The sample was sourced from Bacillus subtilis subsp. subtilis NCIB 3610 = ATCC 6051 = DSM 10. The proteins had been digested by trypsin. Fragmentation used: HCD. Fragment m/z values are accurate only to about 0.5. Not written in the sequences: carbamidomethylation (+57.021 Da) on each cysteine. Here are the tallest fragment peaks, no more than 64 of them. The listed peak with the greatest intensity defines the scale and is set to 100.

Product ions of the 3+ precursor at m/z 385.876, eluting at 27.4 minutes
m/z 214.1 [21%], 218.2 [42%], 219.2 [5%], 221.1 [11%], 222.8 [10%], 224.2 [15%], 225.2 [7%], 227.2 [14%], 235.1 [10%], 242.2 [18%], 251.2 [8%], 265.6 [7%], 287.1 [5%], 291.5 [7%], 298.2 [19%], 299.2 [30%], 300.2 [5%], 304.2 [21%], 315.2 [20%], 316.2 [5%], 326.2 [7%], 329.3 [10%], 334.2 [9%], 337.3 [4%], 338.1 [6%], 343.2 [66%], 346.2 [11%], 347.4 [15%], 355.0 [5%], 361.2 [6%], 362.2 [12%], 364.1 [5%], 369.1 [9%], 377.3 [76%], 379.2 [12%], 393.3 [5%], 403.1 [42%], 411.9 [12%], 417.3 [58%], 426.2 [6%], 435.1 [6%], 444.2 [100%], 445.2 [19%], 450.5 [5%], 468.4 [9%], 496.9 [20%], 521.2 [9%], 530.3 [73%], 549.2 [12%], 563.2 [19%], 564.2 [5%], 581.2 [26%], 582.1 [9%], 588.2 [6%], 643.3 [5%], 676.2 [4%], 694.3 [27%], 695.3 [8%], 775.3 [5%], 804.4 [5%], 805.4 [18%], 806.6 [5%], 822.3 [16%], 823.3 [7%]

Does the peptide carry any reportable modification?
No, none to report.

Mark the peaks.
  218.2 y(2)
  444.2 y(4)
  581.2 y(5)
  694.3 y(6)
  822.3 y(7)
  411.9 y(7) 2+
  468.4 y(8) 2+
  221.1 b(2)
  334.2 b(3)
  426.2 y(4)-H2O
  582.1 y(5) isotope
  823.3 y(7) isotope

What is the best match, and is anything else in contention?
YGLQIHPEAK (99%)

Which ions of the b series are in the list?
b2 and b3.

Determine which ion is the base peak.
The peak at m/z 444.2 is the ion y(4), which here means the last 4 residues (PEAK), charge 1+.